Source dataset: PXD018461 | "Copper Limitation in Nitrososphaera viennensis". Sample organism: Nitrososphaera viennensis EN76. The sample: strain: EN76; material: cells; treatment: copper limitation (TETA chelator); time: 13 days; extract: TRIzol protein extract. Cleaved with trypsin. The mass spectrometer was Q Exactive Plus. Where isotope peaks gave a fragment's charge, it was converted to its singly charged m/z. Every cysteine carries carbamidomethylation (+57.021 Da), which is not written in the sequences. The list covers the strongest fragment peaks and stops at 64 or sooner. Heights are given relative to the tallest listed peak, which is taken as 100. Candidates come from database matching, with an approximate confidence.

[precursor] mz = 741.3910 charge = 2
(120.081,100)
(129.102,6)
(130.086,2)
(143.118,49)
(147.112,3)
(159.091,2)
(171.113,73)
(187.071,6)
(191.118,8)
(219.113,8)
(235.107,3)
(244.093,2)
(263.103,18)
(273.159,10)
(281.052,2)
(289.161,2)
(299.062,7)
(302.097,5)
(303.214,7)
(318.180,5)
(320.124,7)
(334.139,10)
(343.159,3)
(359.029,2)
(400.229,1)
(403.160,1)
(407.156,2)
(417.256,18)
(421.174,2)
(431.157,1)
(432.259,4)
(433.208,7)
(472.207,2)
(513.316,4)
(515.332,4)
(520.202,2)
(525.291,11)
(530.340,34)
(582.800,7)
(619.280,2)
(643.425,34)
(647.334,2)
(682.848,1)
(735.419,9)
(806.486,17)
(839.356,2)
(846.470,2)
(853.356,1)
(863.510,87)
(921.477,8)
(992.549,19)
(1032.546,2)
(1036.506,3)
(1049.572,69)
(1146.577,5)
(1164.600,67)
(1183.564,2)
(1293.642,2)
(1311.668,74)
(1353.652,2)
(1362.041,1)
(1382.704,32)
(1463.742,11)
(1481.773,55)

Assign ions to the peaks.
147.112 [y1 +K], 303.214 [y2 +R], 417.256 [y3 +N], 530.340 [y4 +L], 643.425 [y5 +I], 806.486 [y6 +Y], 863.510 [y7 +G], 432.259 [y7^2], 992.549 [y8 +E], 1049.572 [y9 +G], 525.291 [y9^2], 1164.600 [y10 +D], 582.800 [y10^2], 1311.668 [y11 +F], 1382.704 [y12 +A], 171.113 [b2 +VA], 318.180 [b3 +F], 433.208 [b4 +D], 839.356 [b8], 129.102 [y1-18], 130.086 [y1-17], 400.229 [y3-17], 513.316 [y4-17], 1032.546 [y9-17], 647.334 [y11-18^2], 682.848 [y12-18^2], 143.118 [a2], 1481.773 [parent], 187.071 [internal GE], 191.118 [internal AF-28], 219.113 [internal AF], 235.107 [internal FD-28], 244.093 [internal GEG], 263.103 [internal FD], 302.097 [internal DGE], 320.124 [internal FDG], 334.139 [internal AFD], 407.156 [internal GEGY], 120.081 [immonium F]

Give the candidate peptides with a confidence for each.
1. VAFDGEGYILNRK: 99%

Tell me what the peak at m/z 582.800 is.
The peak at m/z 582.800 belongs to y10^2, i.e. the last 10 residues (DGEGYILNRK), charge 2+.

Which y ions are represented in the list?
y1, y2, y3, y4, y5, y6, y7, y8, y9, y10, y11 and y12.

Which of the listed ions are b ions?
b2, b3, b4 and b8.

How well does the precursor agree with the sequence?
Calculated m/z: 741.3910; error: 0.0 ppm.